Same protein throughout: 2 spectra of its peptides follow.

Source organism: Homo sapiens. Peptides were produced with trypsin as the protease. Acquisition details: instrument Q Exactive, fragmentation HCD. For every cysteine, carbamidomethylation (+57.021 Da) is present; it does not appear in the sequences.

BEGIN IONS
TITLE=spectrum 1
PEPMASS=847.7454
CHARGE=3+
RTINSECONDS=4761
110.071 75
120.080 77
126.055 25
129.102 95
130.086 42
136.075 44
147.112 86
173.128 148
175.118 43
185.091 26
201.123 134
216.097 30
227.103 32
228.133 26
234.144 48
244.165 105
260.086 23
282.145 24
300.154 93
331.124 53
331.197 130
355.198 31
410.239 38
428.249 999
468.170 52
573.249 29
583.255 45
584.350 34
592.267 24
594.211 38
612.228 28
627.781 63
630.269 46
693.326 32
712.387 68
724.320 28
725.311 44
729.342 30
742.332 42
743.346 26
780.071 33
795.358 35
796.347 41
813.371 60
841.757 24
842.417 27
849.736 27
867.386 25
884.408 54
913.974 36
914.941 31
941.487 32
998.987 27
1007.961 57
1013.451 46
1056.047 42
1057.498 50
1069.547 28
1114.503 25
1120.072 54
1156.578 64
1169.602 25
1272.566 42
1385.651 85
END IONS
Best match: QPSGDSGLAAETSAISQDLEGVPPSK
Posterior probability: 0.99
Annotated peaks: 147.112 is y_1, 234.144 is y_2, 331.197 is y_3, 428.249 is y_4, 941.487 is y_9, 1069.547 is y_10, 1156.578 is y_11, 742.332 is b_8, 813.371 is b_9, 884.408 is b_10, 1013.451 is b_11, 1114.503 is b_12, 1272.566 is b_14, 1385.651 is b_15, 129.102 is y_1-18, 130.086 is y_1-17, 410.239 is y_4-18, 468.170 is b_5-17, 612.228 is b_7-17, 724.320 is b_8-18, 725.311 is b_8-17, 795.358 is b_9-18, 796.347 is b_9-17, 867.386 is b_10-17, 173.128 is int. IS-28, 185.091 is int. PS, 201.123 is int. IS, 216.097 is int. SQ, 260.086 is int. SGD, 282.145 is int. PPS, 300.154 is int. LEG, 331.124 is int. SQD

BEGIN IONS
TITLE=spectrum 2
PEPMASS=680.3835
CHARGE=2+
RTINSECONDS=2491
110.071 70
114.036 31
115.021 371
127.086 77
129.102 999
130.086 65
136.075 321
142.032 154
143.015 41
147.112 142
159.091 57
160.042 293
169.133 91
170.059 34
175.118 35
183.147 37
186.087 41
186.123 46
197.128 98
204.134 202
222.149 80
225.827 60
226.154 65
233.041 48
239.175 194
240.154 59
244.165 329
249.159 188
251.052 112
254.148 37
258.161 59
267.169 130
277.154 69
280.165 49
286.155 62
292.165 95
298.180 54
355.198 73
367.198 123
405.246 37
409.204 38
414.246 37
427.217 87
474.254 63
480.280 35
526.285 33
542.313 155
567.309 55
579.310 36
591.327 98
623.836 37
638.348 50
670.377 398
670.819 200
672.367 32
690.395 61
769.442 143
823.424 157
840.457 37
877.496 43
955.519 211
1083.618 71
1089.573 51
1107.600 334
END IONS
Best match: IYKWVPVTEPK
Posterior probability: 0.99
Annotated peaks: 147.112 is y_1, 244.165 is y_2, 474.254 is y_4, 670.377 is y_6, 769.442 is y_7, 955.519 is y_8, 1083.618 is y_9, 542.313 is y_9^2, 623.836 is y_10^2, 277.154 is b_2, 405.246 is b_3, 591.327 is b_4, 690.395 is b_5, 129.102 is y_1-18, 130.086 is y_1-17, 226.154 is y_2-18, 355.198 is y_3-18, 249.159 is a_2, 414.246 is int. KWV, 427.217 is int. PVTE, 136.075 is Y immonium, 159.091 is W immonium

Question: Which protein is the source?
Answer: B-cell CLL/lymphoma 7 protein family member A (BCL7A, Q4VC05).

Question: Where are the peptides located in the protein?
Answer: IYKWVPVTEPK (45-55), QPSGDSGLAAETSAISQDLEGVPPSK (171-196).

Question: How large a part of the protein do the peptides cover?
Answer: Of 210 residues, they cover 37 (18%).